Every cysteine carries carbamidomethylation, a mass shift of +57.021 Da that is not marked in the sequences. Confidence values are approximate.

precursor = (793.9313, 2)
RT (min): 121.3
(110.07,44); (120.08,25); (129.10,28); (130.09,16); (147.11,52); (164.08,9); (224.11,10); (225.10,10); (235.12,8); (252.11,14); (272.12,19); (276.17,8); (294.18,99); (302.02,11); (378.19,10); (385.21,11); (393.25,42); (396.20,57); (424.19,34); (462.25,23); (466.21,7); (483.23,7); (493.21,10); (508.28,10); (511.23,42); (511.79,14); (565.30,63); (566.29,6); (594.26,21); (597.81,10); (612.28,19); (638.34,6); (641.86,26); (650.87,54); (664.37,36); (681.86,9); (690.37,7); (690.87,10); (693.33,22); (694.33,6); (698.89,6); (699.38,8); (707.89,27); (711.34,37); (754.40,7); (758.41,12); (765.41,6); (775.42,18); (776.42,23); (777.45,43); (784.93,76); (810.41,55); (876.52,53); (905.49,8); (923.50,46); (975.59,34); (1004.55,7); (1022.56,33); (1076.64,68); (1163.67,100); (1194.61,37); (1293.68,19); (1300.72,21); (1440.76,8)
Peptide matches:
1. ATNHSTVVLVGDVFK	almost certain
Modifications: none
Formula: C71H115N19O22
Error: +1.0 ppm
Intensity explained: 92%
Protein's organism: Homo sapiens
What each peak is: y1 = 147.11, y2 = 294.18, y3 = 393.25, y4 = 508.28, y5 = 565.30, y6 = 664.37, y7 = 777.45, y8 = 876.52, y9 = 975.59, y10 = 1076.64, y11 = 1163.67, y12 = 1300.72, y12++ = 650.87, y13++ = 707.89, y14++ = 758.41, b4 = 424.19, b5 = 511.23, b6 = 612.28, b7 = 711.34, b8 = 810.41, b9 = 923.50, b9++ = 462.25, b10 = 1022.56, b10++ = 511.79, b12 = 1194.61, b12++ = 597.81, b13 = 1293.68, b14 = 1440.76, y1-H2O = 129.10, y1-NH3 = 130.09, y2-H2O = 276.17, y12-H2O++ = 641.86, y13-H2O++ = 698.89, y13-NH3++ = 699.38, b5-H2O = 493.21, b6-H2O = 594.26, b7-H2O = 693.33, b9-H2O = 905.49, b10-H2O = 1004.55, b13-H2O++ = 638.34, a4 = 396.20, a5 = 483.23, prec-H2O++ = 784.93, internal NH-CO = 224.11, internal HS = 225.10, internal NH = 252.11, internal VGD = 272.12, internal LVGD = 385.21, immonium H = 110.07, immonium F = 120.08

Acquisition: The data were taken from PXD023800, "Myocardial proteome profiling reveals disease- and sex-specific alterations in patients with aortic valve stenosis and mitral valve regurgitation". The analysed material came from Homo sapiens. Experimental condition: run type: pooled QC; method: Q Exactive HF-X, label-free data-dependent acquisition, unfractionated. The digestion used trypsin. For these spectra the fragmentation method was HCD.